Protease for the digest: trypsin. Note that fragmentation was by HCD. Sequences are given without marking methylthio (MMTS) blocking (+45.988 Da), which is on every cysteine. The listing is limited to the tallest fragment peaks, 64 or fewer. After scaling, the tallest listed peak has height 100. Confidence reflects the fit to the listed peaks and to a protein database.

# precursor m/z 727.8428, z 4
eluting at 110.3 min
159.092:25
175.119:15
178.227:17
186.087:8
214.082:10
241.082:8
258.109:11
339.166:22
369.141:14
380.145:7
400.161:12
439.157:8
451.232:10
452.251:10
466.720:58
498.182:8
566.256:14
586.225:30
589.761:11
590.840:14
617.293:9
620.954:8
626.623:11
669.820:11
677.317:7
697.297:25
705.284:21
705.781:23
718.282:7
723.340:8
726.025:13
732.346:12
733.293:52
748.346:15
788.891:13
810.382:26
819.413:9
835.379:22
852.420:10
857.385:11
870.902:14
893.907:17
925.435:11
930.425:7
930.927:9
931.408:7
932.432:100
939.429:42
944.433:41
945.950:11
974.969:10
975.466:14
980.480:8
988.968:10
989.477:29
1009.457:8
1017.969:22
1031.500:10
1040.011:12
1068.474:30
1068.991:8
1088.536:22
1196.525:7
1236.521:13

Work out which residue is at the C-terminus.
Arginine, R.

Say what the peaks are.
175.119: y1
439.157: b4
466.720: y8++
586.225: b5
626.623: b17+++
723.340: b13++
726.025: y20+++
732.346: y13++
733.293: b6
748.346: y6
788.891: y14++
835.379: y7
870.902: b16++
930.425: b17-H2O++
930.927: b17-NH3++
932.432: y8
939.429: b17++
980.480: y18-H2O++
988.968: b18++
989.477: y18++
1031.500: y9
1040.011: y19++
1088.536: y20++

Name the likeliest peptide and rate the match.
HGEDFFPTSNSLLHGTHVPSSEEIDR
Confidence: 0.99

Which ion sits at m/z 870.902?
m/z 870.902, ion b16++, the first 16 residues (HGEDFFPTSNSLLHGT), charge 2+.

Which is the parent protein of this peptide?
Pre-mRNA-splicing factor SYF2 (Syf2, Q9D198), residues 155 to 180.

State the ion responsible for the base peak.
m/z 932.432: y8, the last 8 residues (PSSEEIDR), charge 1+.